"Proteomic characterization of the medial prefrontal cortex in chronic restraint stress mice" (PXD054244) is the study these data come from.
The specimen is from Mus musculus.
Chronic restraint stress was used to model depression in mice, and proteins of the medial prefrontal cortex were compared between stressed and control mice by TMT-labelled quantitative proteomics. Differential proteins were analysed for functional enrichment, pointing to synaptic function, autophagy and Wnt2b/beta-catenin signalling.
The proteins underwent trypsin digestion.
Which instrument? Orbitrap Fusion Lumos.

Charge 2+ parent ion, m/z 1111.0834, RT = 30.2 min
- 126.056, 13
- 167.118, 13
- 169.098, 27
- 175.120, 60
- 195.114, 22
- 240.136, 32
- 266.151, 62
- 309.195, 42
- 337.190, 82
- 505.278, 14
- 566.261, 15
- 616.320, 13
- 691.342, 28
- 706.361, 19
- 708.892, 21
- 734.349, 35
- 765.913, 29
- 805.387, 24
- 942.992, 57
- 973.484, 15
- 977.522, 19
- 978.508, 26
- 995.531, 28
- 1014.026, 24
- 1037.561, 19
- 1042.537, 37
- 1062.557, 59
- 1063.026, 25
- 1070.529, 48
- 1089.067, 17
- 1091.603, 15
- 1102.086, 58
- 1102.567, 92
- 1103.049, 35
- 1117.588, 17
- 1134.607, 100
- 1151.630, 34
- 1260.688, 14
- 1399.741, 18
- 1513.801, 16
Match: PPAAPAGEGGPPAPPPNLTSNRR, 90%
PTMs: none; Error: +5.5 ppm; Matched intensity: 80%; Backbone bonds with an ion: 9 of 22; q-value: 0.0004; From protein: Vesicle-associated membrane protein 2 (Vamp2, P63044); Protein positions: 9-31; Organism: Mus musculus; Precursor neutral mass: 2220.152 Da; Residues the ladder does not order: P5-A6, G7-E8, P11-A13, P14-R22
Fragment assignments: y1 at 175.120; y10 at 1151.630; y13++ at 708.892; y15++ at 765.913; y19++ at 942.992; y20++ at 978.508; y21++ at 1014.026; y22++ at 1062.557; b2 at 195.114; b3 at 266.151; b4 at 337.190; b6 at 505.278; b8 at 691.342; b10 at 805.387; b13 at 1070.529; y5-NH3 at 616.320; y9-NH3 at 1037.561; y10-NH3 at 1134.607; y13-NH3 at 1399.741; y15-NH3 at 1513.801; a2 at 167.118; a4 at 309.195; a13 at 1042.537; p-H2O++ at 1102.086; p-NH3++ at 1102.567; int(PA) at 169.098; int(PAA) at 240.136